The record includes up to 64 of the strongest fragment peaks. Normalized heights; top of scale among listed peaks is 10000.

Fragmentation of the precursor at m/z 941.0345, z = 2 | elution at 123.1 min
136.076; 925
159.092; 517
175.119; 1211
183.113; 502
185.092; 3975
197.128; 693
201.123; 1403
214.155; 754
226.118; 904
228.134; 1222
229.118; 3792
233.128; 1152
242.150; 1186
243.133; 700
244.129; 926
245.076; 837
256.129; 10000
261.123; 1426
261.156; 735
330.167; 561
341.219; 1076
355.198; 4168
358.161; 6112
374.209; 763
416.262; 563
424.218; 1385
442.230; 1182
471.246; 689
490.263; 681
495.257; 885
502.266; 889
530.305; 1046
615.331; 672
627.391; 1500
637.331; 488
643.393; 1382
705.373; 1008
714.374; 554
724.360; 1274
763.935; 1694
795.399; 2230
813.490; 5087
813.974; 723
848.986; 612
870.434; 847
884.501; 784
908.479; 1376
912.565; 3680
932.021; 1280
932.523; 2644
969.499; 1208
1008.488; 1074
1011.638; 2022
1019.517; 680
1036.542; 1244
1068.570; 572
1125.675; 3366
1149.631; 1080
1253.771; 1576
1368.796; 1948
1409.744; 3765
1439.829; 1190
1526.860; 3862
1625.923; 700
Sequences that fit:
  [Acetyl]-AAAVSADKNVVGLLNGLAR (confidence 99%)
Chemical formula: C81H141N25O26
Calculated monoisotopic mass: 1880.0480 Da
Share of listed intensity explained: 62%
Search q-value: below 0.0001
Taxon: Nematostella vectensis
Neutral mass: 1880.054 Da
Order taken from the database: G12-L13, G16-A18
What each peak is:
* 256.129 = b3
* 813.490 = y8
* 355.198 = b4
* 185.092 = b2
* 1526.860 = y15
* 912.565 = y9
* 1125.675 = y11
* 932.523 = prec-NH3 2+
* 1011.638 = y10
* 1368.796 = y13
* 763.935 = y15 2+
* 1253.771 = y12
* 627.391 = y12 2+
* 424.218 = b5-H2O
* 643.393 = y6
* 932.021 = prec-H2O 2+
* 228.134 = a3
* 175.119 = y1
* 969.499 = b10
* 1439.829 = y14
* 242.150 = internal AAV
* 442.230 = b5
* 341.219 = internal LLN
* 530.305 = y5
* 244.129 = internal DK
* 495.257 = b6-H2O
* 870.434 = b9
* 884.501 = y18 2+
* 1625.923 = y16
* 848.986 = y17 2+
* 1068.570 = b11
* 416.262 = y4
Another precursor seems to contribute: LDELPYLQIASFTQNK, charge 2, m/z 940.50; its peaks: b2 229.118, y2 261.156, b3 358.161, b4 471.246, y4 490.263, y5 637.331, y6 724.360, y7 795.399, y8 908.479, y9 1036.542, y10 1149.631, y12 1409.744

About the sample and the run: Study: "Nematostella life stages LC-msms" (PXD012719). Taxon: Nematostella vectensis. The proteins underwent trypsin digestion. The mass spectrometer used was Q Exactive, with HCD as the fragmentation method.